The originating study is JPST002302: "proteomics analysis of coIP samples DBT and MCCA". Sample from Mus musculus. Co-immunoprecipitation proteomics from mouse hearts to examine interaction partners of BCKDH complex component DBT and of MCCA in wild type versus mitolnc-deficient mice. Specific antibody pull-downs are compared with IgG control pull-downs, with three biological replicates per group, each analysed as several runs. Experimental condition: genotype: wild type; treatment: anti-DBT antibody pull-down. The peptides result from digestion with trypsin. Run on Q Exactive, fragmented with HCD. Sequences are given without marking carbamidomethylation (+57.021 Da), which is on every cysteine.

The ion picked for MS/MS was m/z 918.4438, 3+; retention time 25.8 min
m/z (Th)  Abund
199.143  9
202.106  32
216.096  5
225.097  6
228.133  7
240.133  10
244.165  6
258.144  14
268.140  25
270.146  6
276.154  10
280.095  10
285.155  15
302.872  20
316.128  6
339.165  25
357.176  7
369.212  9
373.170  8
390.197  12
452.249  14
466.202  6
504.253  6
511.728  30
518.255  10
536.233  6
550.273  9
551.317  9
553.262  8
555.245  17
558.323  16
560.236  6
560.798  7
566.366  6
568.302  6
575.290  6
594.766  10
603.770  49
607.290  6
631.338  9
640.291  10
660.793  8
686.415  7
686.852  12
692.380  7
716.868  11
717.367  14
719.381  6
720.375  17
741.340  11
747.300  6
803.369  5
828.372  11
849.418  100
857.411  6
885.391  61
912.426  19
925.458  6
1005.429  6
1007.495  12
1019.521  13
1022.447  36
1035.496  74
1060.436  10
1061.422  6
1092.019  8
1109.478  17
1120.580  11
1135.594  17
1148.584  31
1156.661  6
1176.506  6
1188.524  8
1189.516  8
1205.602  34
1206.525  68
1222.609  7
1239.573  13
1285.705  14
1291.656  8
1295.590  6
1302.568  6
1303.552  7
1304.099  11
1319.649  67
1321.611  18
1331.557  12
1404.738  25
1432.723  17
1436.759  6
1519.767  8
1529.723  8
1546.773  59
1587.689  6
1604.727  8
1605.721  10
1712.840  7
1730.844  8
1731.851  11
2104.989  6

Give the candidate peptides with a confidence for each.
[Gln->pyro-Glu]-QRPGQGLEWIGNINPSNGNANYNEK - good

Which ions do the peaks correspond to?
y2: 276.154
y3: 390.197
y4: 553.262
y15: 1605.721
y15^2: 803.369
b2: 268.140
b5: 550.273
b6: 607.290
b7: 720.375
b8: 849.418
b9: 1035.496
b9^2: 518.255
b10: 1148.584
b11: 1205.602
b12: 1319.649
b13: 1432.723
b13^2: 716.868
b14: 1546.773
b16: 1730.844
b23^2: 1239.573
b24^2: 1304.099
y2-18: 258.144
y3-17: 373.170
y4-17: 536.233
y9-18: 1005.429
y11-18: 1189.516
y12-18: 1303.552
b16-18: 1712.840
b16-17^2: 857.411
b21-18^2: 1092.019
b24-17^2: 1295.590
a7: 692.380
a10: 1120.580
a12: 1291.656
a13: 1404.738
precursor-18^3: 912.426
int(NI): 228.133
int(IGN): 285.155
int(EW): 316.128
b13^2 M+1: 717.367
b16 M+1: 1731.851

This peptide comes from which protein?
HC protein (HC, A0A0C6E3V3), residues 58 to 82.

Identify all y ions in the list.
y2, y3, y4 and y15.